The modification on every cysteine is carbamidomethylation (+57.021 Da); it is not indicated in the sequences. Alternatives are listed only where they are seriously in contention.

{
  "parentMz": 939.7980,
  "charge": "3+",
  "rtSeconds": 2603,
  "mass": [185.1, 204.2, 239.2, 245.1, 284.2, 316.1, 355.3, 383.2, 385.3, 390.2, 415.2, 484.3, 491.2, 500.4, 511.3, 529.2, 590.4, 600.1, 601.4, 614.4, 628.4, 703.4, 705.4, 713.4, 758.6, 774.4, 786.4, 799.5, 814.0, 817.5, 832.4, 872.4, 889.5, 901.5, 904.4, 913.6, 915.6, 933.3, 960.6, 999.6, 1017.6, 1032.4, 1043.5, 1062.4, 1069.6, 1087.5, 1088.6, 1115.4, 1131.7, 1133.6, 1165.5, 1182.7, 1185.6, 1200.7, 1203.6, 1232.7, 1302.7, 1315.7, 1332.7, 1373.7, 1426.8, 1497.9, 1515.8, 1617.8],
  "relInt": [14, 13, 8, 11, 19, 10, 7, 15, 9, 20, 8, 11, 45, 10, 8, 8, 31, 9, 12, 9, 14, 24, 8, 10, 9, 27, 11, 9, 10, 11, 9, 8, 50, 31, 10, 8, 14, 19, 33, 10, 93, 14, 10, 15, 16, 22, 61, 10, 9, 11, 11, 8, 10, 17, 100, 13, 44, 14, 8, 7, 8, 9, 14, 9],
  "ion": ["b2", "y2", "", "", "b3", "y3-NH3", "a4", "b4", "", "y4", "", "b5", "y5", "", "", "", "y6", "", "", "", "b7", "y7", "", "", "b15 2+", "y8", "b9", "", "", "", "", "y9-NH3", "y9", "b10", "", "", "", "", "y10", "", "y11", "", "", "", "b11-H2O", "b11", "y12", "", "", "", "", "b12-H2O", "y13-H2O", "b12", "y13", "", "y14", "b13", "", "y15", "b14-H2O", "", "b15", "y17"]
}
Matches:
1) IAVVTGSGTDWLDEAVDAGADALVTGEGK - 99%
Modified residues: none
Chemical formula: C121H193N31O46
Monoisotopic mass: 2816.3716 Da
Error: +0.2 ppm
Intensity explained: 72%
Bonds covered: 23 of 28
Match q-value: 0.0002
Neutral mass: 2816.372 Da

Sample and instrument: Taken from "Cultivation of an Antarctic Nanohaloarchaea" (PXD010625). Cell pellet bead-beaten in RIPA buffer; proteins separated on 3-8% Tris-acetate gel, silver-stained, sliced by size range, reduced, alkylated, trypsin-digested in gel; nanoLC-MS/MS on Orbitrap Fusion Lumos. Experimental condition: run type: fraction series; organism: Candidatus Nanohaloarchaeum antarcticus with Halorubrum lacusprofundi (enrichment co-culture); material: cells (whole cell protein extract); extract: SDS-PAGE gel slice, in-gel trypsin digest; fraction: gel slice below 52 kDa. The protease here was trypsin. The mass spectrometer used for acquisition was Orbitrap Fusion Lumos. Expect fragment mass errors of up to 0.5 m/z.